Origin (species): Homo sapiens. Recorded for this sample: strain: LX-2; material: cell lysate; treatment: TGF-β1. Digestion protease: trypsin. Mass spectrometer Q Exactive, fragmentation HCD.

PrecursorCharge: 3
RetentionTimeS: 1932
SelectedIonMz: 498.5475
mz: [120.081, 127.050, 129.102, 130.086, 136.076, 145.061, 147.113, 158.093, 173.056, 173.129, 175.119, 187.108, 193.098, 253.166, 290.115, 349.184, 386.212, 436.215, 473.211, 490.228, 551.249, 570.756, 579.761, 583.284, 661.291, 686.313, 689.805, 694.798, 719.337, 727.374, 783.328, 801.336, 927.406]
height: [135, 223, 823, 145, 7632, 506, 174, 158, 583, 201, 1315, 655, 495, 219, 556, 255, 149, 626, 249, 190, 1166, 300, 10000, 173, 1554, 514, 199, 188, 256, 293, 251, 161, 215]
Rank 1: DGYGGSRDSYSSSR
Posterior probability: 99%
Modified residues: none | Calculated mass: 1492.6179 Da | Mass error: +1.9 ppm | Share of listed intensity explained: 83% | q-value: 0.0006 | Order taken from the database: G5-R7, S9-Y10
Interpreted peaks:
- 136.08: Imm-Y
- 145.06: a2
- 158.09: y1-NH3
- 173.06: b2
- 175.12: y1
- 349.18: y3
- 436.22: y4
- 551.25: y10++
- 570.76: y11-H2O++
- 579.76: y11++
- 661.29: y12++
- 686.31: y6
- 689.81: y13++
- 783.33: y7-H2O
- 801.34: y7